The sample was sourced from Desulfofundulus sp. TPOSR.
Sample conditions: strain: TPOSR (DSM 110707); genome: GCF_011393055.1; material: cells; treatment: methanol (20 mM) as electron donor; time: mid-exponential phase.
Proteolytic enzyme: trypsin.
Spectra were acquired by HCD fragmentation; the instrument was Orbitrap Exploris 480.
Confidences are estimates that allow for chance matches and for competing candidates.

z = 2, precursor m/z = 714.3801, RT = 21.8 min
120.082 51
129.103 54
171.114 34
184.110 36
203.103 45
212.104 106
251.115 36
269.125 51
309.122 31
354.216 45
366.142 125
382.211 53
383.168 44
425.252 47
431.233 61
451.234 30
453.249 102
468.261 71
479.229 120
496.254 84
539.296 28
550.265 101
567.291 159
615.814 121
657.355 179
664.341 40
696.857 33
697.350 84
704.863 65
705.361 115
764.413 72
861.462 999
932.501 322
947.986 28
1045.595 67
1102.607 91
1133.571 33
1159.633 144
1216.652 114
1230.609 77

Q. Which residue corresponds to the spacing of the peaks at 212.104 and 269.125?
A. A difference of 57.021 is observed; it matches glycine (G), residue mass 57.021.

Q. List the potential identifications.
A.
* NPGGGLAPGGGYVVGR (prob. 99%)

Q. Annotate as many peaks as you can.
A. y8+ = 764.413, y9+ = 861.462, y9++ = 431.233, y10+ = 932.501, y11+ = 1045.595, y12+ = 1102.607, y13+ = 1159.633, y14+ = 1216.652, y15++ = 657.355, b2+ = 212.104, b3+ = 269.125, b5+ = 383.168, b6+ = 496.254, b7+ = 567.291, b8+ = 664.341, b3-H2O+ = 251.115, b4-NH3+ = 309.122, b5-NH3+ = 366.142, b6-NH3+ = 479.229, b7-NH3+ = 550.265, a2+ = 184.110, a6+ = 468.261, a7+ = 539.296, int GL = 171.114, int PGGGL = 382.211, int PGGGLA = 453.249

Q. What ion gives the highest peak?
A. The ion observed at m/z 861.462 is y9+. It represents the last 9 residues (PGGGYVVGR), charge 1+.

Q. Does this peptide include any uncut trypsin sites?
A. None.